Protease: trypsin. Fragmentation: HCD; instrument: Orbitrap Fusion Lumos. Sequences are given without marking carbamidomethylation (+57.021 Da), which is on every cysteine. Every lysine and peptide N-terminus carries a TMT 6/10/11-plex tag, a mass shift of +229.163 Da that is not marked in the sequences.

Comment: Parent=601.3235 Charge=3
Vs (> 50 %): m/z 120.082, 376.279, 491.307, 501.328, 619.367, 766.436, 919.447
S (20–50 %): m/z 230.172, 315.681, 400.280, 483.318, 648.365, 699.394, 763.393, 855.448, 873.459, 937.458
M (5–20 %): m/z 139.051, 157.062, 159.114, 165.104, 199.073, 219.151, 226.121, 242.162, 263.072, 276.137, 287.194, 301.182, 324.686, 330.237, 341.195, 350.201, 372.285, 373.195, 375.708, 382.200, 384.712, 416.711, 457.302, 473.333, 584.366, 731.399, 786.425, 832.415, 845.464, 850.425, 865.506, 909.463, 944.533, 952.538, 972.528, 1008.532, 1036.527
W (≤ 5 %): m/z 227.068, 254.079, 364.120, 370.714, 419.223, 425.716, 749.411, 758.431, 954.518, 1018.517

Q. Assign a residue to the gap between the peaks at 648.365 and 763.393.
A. The separation is 115.028, consistent with aspartate (D) at residue mass 115.027.

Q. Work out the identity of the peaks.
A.
376.279	y(1)+
491.307	y(2)+
619.367	y(3)+
766.436	y(4)+
865.506	y(5)+
952.538	y(6)+
287.194	b(1)+
400.280	b(2)+
501.328	b(3)+
648.365	b(4)+
763.393	b(5)+
850.425	b(6)+
937.458	b(7)+
1036.527	b(8)+
301.182	y(3)-H2O++
749.411	y(4)-NH3+
483.318	b(3)-H2O+
584.366	b(4)-CH4SO+
699.394	b(5)-CH4SO+
786.425	b(6)-CH4SO+
832.415	b(6)-H2O+
873.459	b(7)-CH4SO+
919.447	b(7)-H2O+
972.528	b(8)-CH4SO+
1018.517	b(8)-H2O+
372.285	a(2)+
473.333	a(3)+
909.463	a(7)+
1008.532	a(8)+
263.072	internal-M[Oxidation]D
276.137	internal-FQ
364.120	internal-TM[Oxidation]D
120.082	immonium F
230.172	tag ion

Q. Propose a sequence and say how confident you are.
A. GLTM[Oxidation]DSSVFQDK
Conf.: 99%
Not ruled out: none close

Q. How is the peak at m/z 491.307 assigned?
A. Ion: y(2)+. m/z: 491.307. Corresponds to the last 2 residues (DK), charge 1+.

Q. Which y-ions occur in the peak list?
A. y1, y2, y3, y4, y5 and y6.

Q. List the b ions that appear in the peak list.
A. b1, b2, b3, b4, b5, b6, b7 and b8.